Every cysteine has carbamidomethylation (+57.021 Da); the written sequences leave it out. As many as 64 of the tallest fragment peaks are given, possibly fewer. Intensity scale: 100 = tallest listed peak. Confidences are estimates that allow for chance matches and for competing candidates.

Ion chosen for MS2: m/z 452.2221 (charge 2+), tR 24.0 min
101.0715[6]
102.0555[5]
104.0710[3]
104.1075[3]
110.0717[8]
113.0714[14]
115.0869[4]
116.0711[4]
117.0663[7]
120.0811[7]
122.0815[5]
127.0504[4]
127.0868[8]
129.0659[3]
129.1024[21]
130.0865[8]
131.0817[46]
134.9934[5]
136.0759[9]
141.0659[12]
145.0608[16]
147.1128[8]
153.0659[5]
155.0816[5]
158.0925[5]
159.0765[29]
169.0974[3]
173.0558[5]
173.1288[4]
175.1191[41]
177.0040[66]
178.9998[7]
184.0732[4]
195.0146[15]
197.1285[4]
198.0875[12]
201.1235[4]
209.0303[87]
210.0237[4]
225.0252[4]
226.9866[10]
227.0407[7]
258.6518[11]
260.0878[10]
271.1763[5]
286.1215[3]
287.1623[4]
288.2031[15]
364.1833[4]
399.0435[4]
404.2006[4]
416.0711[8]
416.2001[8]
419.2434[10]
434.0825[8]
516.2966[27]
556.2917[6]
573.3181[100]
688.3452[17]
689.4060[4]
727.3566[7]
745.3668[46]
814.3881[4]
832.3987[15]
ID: ASGDGPMLR [confident, 99%]
Mods: none; Matched intensity: 56%; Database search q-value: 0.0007; Observed mass: 902.430 Da
Peak annotations: int. SG-CO (117.0663), int. SG-H2O (127.0504), int. GP-CO (127.0868), a2 (131.0817), b2-H2O (141.0659), int. SG (145.0608), int. GP (155.0816), y1-NH3 (158.0925), b2 (159.0765), int. GD (173.0558), y1 (175.1191), b3-H2O (198.0875), y4++ (258.6518), int. SGD (260.0878), y2-NH3 (271.1763), int. GPM (286.1215), y5++ (287.1623), y2 (288.2031), y7-H2O++ (364.1833), y3 (419.2434), y4 (516.2966), y5-NH3 (556.2917), y5 (573.3181), y6 (688.3452), y7-H2O (727.3566), y7 (745.3668), y8-H2O (814.3881), y8 (832.3987)

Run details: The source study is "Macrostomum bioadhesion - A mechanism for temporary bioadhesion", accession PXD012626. Taxon: Macrostomum lignano. Conditions of this sample: strain: DV1. The proteins were cleaved with trypsin. Peptides were fragmented with HCD and the spectra were recorded on Q Exactive.